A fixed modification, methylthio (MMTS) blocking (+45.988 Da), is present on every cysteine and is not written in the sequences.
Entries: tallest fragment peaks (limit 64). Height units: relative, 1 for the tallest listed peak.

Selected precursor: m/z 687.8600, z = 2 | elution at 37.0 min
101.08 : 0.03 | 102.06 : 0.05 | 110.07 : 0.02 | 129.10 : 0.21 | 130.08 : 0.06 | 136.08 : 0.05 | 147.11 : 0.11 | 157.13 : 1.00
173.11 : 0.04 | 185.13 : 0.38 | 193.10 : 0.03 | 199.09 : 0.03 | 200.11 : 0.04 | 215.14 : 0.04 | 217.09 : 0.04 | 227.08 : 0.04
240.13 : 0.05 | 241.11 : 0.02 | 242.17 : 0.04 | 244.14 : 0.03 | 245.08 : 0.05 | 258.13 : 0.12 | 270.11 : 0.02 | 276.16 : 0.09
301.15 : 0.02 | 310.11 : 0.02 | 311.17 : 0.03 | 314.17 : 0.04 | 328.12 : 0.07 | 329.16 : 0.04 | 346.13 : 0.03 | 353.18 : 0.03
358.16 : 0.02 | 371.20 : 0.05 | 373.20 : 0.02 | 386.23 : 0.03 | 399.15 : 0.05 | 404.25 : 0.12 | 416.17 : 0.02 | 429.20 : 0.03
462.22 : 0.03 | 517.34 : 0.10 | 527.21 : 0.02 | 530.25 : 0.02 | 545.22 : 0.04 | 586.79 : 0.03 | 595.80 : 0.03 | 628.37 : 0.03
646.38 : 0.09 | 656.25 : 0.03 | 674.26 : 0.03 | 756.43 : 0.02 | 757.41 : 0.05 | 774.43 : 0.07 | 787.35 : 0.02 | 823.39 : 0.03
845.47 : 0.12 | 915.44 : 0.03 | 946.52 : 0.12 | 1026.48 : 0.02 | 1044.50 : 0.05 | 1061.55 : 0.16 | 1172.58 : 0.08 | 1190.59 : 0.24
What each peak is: y1-H2O at 129.10; y1 at 147.11; a2 at 157.13; b2 at 185.13; internal ED at 245.08; y2 at 276.16; internal TAQ at 301.15; internal EDT at 346.13; internal IED at 358.16; y3 at 404.25; b4 at 429.20; y4 at 517.34; b5 at 530.25; y10-H2O++ at 586.79; y10++ at 595.80; y5-H2O at 628.37; y5 at 646.38; y6-H2O at 756.43; y6-NH3 at 757.41; y6 at 774.43; y7 at 845.47; y8 at 946.52; y9 at 1061.55; y10-H2O at 1172.58; y10 at 1190.59
Best hit: AIEDTAQELKEK
Match confidence: almost certain, 99%
Modified residues: none; Molecular formula: C58H99N15O23; Error: +1.2 ppm; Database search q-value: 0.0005; Order not fixed by the main ion series: A1-I2

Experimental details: Source species: Solanum tuberosum. Recorded for this sample: material: tuber tissue. Enzymatic digestion was performed using trypsin. Mass spectrometer used: Q Exactive.